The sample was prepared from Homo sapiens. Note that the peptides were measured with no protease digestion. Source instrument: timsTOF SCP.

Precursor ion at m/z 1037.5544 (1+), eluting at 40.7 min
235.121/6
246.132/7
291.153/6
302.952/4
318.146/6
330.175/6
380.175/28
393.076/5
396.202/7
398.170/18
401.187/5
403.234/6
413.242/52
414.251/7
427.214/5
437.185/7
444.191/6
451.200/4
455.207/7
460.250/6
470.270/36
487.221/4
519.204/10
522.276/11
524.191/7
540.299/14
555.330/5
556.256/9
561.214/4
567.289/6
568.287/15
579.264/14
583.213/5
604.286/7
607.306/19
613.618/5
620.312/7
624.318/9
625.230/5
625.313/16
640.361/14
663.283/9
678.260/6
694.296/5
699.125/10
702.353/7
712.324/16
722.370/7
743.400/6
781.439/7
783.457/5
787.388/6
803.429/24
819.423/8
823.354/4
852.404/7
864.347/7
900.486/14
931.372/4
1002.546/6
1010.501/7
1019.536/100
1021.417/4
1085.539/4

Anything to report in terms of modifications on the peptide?
No, nothing to report.

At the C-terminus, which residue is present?
Residue: leucine or isoleucine (L/I).

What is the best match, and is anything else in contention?
HPYGLGPPSL (confidence 0.99)

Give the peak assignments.
mz,ion
1019.536,prec-H2O
413.242,y4
470.270,y5
803.429,y8
607.306,b6-H2O
625.313,b6
568.287,b5
540.299,a5
900.486,y9
640.361,y7
819.423,b8
414.251,y4 iso1
455.207,b4
722.370,b7
235.121,b2
318.146,int(PYG)
427.214,a4

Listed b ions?
b2, b4, b5, b6, b7 and b8.

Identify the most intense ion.
m/z 1019.536 is labelled prec-H2O, which refers to the whole peptide after loss of water.

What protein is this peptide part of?
Trinucleotide repeat-containing gene 18 protein (TNRC18, O15417), residues 818 to 827.

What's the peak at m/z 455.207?
Identity of m/z 455.207: b4 - the first 4 residues (HPYG), charge 1+.